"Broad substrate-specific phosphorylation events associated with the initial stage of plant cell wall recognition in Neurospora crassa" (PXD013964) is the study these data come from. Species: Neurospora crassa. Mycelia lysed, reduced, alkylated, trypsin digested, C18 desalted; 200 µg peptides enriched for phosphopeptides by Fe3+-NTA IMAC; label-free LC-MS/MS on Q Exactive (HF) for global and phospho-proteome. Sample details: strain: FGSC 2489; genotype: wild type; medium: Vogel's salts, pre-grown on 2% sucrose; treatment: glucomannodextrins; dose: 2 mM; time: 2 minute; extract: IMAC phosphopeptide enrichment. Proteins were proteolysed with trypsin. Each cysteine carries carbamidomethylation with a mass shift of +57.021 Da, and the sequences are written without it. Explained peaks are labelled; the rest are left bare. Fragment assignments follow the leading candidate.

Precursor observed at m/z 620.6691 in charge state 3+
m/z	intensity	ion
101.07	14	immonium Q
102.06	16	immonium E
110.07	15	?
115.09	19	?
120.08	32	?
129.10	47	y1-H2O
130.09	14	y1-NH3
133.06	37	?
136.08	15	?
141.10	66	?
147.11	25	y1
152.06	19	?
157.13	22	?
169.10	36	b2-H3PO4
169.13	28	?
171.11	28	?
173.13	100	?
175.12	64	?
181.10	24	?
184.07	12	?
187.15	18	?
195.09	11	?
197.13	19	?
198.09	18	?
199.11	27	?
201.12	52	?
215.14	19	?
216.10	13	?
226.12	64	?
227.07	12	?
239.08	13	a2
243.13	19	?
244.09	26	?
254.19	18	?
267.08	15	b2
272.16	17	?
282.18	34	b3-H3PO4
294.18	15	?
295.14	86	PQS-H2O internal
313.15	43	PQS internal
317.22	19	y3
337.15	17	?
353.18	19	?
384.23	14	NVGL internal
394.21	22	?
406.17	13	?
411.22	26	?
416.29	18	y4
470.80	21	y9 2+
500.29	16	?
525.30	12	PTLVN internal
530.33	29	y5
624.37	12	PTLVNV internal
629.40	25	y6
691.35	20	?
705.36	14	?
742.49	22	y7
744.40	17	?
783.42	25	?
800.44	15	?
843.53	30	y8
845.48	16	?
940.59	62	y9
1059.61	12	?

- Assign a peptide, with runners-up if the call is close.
  S(+79.97)VLEPQSVPTLVNVGLK (98%)

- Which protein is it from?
  Thiamine thiazole synthase (NCU06110, Q1K6I4), residues 4 to 20.

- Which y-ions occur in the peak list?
  y1, y3, y4, y5, y6, y7, y8 and y9.

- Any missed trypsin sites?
  None.

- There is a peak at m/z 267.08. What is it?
  m/z 267.08 is b2: the first 2 residues (SV), charge 1+.